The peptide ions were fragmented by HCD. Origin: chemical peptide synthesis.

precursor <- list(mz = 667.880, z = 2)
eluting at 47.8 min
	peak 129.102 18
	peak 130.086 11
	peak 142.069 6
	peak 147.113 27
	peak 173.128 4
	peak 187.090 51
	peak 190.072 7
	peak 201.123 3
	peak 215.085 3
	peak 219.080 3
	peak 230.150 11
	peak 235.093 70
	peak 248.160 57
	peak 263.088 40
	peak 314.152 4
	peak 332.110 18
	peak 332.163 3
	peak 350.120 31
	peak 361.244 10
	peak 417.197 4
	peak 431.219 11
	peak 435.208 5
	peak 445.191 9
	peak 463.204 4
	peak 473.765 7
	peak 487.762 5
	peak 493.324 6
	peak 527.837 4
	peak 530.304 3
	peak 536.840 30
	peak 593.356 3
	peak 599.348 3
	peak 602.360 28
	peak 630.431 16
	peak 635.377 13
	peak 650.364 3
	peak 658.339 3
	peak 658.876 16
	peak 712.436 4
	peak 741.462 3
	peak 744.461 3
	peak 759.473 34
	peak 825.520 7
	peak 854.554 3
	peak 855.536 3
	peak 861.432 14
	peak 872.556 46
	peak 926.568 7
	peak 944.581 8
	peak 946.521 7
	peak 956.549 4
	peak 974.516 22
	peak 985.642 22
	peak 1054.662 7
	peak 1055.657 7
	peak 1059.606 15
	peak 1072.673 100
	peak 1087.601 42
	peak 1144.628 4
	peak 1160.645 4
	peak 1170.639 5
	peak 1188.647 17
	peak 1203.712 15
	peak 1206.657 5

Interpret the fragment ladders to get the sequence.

The precursor ion (m/z 667.880, charge 2+) has a neutral mass of 1333.745 Da.

Reading the y ions from the C-terminus, with water plus a proton (19.018) as the start:
y1 147.113: +128.095 = K
y2 248.160: +101.047 = T
y3 361.244: +113.084 = L/I
y5 630.431: +269.187 = possibly L/I + R (order not shown)
y6 759.473: +129.042 = E
y7 872.556: +113.083 = L/I
y8 985.642: +113.086 = L/I
y9 1072.673: +87.031 = S
y10 1203.712: +131.039 = M
Spacing between the final y ion and MH+: 131.04 = M

The b-ion series, read from the N-terminus, with a start of 1.007 (one proton):
b2 263.088: +262.081 = possibly D + F, or D + M(+15.99), or M + M (order not shown)
b3 350.120: +87.032 = S
b4 463.204: +113.084 = L/I
b 861.432: +398.228 = a gap, not read here
b 974.516: +113.084 = L/I
b 1087.601: +113.085 = L/I
b 1188.647: +101.046 = T
The gap from the last b ion to the whole peptide (MH+, less water) is 128.10, which corresponds to K

b 861.432 plus y 630.431 differs from the neutral mass plus two protons by 156.10 = R

The matching peptide is MMSLLERIITK; 1333.746 Da is its calculated mass. The masses do not tell L from I, so that choice is not read from the ladders.

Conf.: almost certain, 99%
Peak annotations: 129.102 [y1-H2O] | 130.086 [y1-NH3] | 147.113 [y1] | 173.128 [int SL-CO] | 201.123 [int SL] | 219.080 [int MS] | 230.150 [y2-H2O] | 235.093 [a2] | 248.160 [y2] | 263.088 [b2] | 314.152 [int MSL-H2O] | 332.110 [b3-H2O] | 332.163 [int MSL] | 350.120 [b3] | 361.244 [y3] | 431.219 [b7^2] | 435.208 [a4] | 445.191 [b4-H2O] | 463.204 [b4] | 487.762 [b8^2] | 493.324 [y8^2] | 527.837 [y9-H2O^2] | 536.840 [y9^2] | 593.356 [y10-H2O^2] | 602.360 [y10^2] | 630.431 [y5] | 658.876 [precursor-H2O^2] | 741.462 [y6-H2O] | 759.473 [y6] | 854.554 [y7-H2O] | 855.536 [y7-NH3] | 861.432 [b7] | 872.556 [y7] | 946.521 [a8] | 974.516 [b8] | 985.642 [y8] | 1054.662 [y9-H2O] | 1055.657 [y9-H2O M+1] | 1059.606 [a9] | 1072.673 [y9] | 1087.601 [b9] | 1160.645 [a10] | 1170.639 [b10-H2O] | 1188.647 [b10] | 1203.712 [y10]